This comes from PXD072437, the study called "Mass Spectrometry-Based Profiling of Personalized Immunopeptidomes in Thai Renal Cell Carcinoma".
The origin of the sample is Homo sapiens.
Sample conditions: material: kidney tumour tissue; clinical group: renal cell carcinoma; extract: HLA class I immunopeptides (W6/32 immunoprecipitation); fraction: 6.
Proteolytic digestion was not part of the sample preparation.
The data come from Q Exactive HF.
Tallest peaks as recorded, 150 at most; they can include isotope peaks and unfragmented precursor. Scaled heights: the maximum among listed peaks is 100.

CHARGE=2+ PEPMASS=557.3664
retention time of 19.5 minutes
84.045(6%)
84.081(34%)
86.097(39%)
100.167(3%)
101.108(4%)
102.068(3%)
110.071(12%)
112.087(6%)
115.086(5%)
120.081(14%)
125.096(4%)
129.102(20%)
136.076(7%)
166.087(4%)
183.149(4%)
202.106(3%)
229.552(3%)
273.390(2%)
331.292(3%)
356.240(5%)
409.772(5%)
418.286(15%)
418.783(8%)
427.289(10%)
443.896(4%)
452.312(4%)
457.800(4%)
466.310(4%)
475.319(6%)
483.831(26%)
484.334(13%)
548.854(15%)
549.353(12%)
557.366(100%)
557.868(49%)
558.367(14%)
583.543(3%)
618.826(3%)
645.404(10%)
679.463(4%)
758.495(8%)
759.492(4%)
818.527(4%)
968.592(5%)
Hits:
1. KARLPLRLF (99%)
Mods: none | Chemical formula: C53H92N16O10 | Explained intensity: 70% | Bonds covered: 6 of 8 | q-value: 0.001 | Source protein: Stearoyl-CoA desaturase (SCD, O00767) | Protein's organism: Homo sapiens | Observed mass: 1112.718 Da | Order taken from the database: K1-A2, P5-L6
Fragment ions: {"84.08": "immonium K-NH3", "86.10": "immonium L/I", "101.11": "a1", "112.09": "immonium R-NH3", "120.08": "immonium F", "166.09": "y1", "356.24": "b3", "409.77": "b7-NH3^2+", "418.29": "b7^2+", "418.78": "b7^2+ isotope", "457.80": "y7^2+", "466.31": "b8-NH3^2+", "548.85": "precursor-NH3^2+", "549.35": "precursor-NH3^2+ isotope", "557.37": "precursor^2+", "557.87": "precursor^2+ isotope", "558.37": "precursor^2+ 2nd isotope", "645.40": "y5", "679.46": "b6", "758.50": "y6", "759.49": "y6 isotope"}